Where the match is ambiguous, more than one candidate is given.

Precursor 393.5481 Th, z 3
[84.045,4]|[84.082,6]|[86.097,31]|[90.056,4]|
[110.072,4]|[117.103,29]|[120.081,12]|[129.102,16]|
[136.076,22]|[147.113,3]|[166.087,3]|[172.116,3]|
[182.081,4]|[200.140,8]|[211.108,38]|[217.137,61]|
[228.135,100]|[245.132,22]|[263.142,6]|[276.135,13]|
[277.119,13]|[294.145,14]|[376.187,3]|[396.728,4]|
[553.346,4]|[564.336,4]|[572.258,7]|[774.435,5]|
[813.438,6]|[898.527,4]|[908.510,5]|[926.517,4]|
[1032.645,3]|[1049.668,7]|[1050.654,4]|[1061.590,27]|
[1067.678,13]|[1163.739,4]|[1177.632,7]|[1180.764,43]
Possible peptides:
- YRHDLKIYA [90%]
Modifications: none | Formula: C55H83N15O14 | Monoisotopic mass: 1177.6244 Da | Explained intensity: 16% | Cleavages seen: 4 of 8 | Species: Homo sapiens | Observed mass: 1177.622 Da | Residues the ladder does not order: Y1-D4, L5-K6
Fragment annotation: {"y1": 90.056, "b4": 572.258, "b6": 813.438, "b7": 926.517, "b7-H2O": 908.510, "a7": 898.527, "immonium K-NH3": 84.082, "immonium L/I": 86.097, "immonium H": 110.072, "immonium Y": 136.076}

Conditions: The biological source of the sample is Homo sapiens. Sample conditions: material: lung tumor tissue; clinical group: non-small cell lung carcinoma; extract: MHC class I immunoprecipitation (W6/32), eluted peptides. The spectra come from peptides that were not subjected to protease digestion. Mass spectrometer used: orbitrap.